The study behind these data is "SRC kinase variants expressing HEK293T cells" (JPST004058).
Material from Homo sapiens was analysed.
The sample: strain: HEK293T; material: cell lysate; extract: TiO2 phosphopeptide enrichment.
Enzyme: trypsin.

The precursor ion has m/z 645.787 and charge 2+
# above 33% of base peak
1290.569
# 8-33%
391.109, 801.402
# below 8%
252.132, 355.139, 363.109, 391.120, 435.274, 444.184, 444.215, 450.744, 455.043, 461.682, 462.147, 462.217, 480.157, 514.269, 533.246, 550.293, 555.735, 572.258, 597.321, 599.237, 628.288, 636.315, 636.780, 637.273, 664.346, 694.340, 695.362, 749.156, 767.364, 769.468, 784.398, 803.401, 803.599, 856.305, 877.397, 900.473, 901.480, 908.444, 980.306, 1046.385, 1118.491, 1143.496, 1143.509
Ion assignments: 435.274 y3; 550.293 y4; 664.346 y5; 801.402 y6; 900.473 y7; 450.744 y7 2+; 1143.496 y8; 572.258 y8 2+; 391.109 b2; 856.305 b6; 363.109 a2; 636.780 precursor-H2O 2+; 637.273 precursor-NH3 2+; 1290.569 precursor
Candidate: FY(ph)VHNDIFR
Assignment confidence: confident, 99%
Modifications: phosphorylation on Y2
Chemical formula: C58H80N15O17P
Calculated mass: 1289.5594 Da
Explained intensity: 68%
Neutral mass: 1289.559 Da
Residues the ladder does not order: I7-R9